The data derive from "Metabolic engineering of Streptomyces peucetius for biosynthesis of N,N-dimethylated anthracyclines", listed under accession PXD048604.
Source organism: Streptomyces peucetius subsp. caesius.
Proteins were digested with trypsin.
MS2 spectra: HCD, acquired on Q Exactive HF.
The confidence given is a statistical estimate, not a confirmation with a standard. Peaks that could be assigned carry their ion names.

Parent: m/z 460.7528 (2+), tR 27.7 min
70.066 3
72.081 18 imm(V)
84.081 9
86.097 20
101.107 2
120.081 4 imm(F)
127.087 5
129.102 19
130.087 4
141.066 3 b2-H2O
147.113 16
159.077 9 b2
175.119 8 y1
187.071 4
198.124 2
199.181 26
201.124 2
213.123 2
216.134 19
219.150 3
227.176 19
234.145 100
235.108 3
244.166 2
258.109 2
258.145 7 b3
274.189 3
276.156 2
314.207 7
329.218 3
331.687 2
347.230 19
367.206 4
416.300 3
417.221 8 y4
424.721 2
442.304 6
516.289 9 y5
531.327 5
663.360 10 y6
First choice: TGVFVGNAR
Assignment confidence: very high
Modified residues: none; Formula: C40H65N13O12; Intensity explained: 19%; Bonds covered: 5 of 8; Protein match: Phosphopantetheine-binding protein (OGH68_34515, A0ABY6IK46); Organism: Streptomyces peucetius; Observed mass: 919.491 Da